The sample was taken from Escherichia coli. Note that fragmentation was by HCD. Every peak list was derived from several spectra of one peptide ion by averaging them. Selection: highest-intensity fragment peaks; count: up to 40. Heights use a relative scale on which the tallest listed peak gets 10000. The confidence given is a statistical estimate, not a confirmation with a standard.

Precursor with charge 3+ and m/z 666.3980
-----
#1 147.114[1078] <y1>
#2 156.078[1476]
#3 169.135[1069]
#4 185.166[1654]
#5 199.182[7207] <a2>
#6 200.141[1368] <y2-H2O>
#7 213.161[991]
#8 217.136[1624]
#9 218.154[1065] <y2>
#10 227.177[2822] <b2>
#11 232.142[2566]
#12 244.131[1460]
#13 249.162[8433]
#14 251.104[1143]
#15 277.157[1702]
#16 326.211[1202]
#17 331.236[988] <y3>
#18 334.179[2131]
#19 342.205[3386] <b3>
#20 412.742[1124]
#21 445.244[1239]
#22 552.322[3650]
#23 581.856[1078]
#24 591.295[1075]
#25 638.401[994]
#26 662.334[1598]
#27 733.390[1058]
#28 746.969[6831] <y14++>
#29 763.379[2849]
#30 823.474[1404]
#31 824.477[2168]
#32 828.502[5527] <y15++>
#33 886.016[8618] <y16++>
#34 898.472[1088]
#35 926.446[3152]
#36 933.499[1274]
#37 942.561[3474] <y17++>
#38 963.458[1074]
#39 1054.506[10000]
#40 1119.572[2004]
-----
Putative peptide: ILDYPGRPLKTGLLEIAK
Estimated confidence: 0.90
Not ruled out: nothing close
Mods: none
Intensity explained: 40%
Residues the ladder does not order: P5-E15